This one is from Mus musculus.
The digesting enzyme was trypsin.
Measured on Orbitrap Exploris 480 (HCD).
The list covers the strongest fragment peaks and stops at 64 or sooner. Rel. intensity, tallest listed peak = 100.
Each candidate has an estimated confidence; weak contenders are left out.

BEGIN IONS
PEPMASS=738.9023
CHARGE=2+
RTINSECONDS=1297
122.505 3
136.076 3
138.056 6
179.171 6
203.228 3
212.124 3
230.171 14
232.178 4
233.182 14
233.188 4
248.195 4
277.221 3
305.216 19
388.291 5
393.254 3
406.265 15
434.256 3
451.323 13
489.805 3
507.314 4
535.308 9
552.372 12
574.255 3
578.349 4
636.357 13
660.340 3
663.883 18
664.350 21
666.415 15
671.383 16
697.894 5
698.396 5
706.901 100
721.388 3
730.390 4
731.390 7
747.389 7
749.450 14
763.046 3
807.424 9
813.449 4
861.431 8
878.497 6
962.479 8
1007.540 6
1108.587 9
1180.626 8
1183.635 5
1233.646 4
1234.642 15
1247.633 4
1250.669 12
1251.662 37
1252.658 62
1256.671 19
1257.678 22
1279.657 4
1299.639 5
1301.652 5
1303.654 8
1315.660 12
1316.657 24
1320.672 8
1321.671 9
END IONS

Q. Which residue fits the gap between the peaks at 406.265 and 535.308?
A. Measured gap 129.043 versus residue mass 129.043: a match to glutamate (E).

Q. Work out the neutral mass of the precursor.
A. Result 1475.790 Da; calc: (m/z − 1.00728) × 2.

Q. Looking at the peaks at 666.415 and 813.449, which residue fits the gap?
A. That is a gap of 147.034, so it matches methionine (M) with oxidation (residue mass 147.035).

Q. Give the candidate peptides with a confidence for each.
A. [TMTpro]-TEEM[Oxidation]NTK[TMTpro]
Certainty: very strong, 99%

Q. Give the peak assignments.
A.
ion	m/z
y1	451.323
y2	552.372
y3	666.415
y4	813.449
b1	406.265
b2	535.308
b3	664.350
y4-CH4SO	749.450
y5-CH4SO	878.497
y6-CH4SO	1007.540
b4-CH4SO	747.389
b5-CH4SO	861.431
b6-CH4SO	962.479
a2	507.314
a3	636.357
p-CH4SO(2+)	706.901
p-NH3(2+)	730.390
intact tag	305.216

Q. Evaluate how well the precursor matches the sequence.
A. The calculated m/z comes out at 738.8966, for an error of +7.7 ppm.

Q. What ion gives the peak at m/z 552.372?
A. The ion observed at m/z 552.372 is y2. It represents the last 2 residues (TK), charge 1+.

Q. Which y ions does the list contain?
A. y1, y2, y3 and y4.

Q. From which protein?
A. Liprin-alpha-2 (Ppfia2, Q8BSS9), residues 315 to 321.